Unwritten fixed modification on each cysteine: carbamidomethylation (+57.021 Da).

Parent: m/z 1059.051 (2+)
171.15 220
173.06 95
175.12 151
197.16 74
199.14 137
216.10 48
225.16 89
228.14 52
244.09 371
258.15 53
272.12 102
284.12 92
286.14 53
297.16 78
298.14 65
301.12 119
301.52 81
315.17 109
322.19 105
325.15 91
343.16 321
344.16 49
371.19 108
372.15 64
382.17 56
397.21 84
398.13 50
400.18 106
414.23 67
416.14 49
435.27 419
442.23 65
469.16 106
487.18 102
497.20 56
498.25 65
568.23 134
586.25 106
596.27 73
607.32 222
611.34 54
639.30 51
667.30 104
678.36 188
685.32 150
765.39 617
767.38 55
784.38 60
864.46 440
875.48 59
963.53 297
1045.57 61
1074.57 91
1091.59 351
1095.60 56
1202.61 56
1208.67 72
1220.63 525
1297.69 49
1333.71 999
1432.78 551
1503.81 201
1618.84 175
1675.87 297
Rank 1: VVDGAGN[Deamidated]AVLEQVVSAGDIFR [almost certain]
Mods: deamidation on N7; Elemental formula: C92H149N25O32; Calculated mass: 2116.0800 Da; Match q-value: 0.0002; Neutral mass: 2116.087 Da; Order not fixed by the main ion series: D3-G4, G17-D18
Ion assignments:
- 171.15: a2
- 173.06: int. DG
- 175.12: y1
- 199.14: b2
- 216.10: int. SAG
- 228.14: int. QV
- 244.09: int. DGA
- 258.15: int. VSA
- 272.12: int. VDG
- 286.14: int. N[Deamidated]AV
- 301.12: int. DGAG
- 315.17: int. VSAG
- 322.19: y2
- 343.16: int. VDGA
- 371.19: b4
- 414.23: a5
- 435.27: y3
- 442.23: b5
- 596.27: b7-H2O
- 607.32: y5
- 667.30: b8-H2O
- 678.36: y6
- 685.32: b8
- 765.39: y7
- 784.38: b9
- 864.46: y8
- 963.53: y9
- 1091.59: y10
- 1202.61: y11-H2O
- 1220.63: y11
- 1333.71: y12
- 1432.78: y13
- 1503.81: y14
- 1618.84: y15
- 1675.87: y16

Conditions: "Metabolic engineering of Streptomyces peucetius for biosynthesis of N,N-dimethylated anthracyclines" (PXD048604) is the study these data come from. Sample origin: Streptomyces peucetius subsp. caesius. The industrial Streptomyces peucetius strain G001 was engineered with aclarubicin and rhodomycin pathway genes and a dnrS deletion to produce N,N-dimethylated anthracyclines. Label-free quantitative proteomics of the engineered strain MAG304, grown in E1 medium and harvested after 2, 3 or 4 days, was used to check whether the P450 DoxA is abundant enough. Digestion was done with trypsin. Data were collected with HCD fragmentation on Q Exactive HF.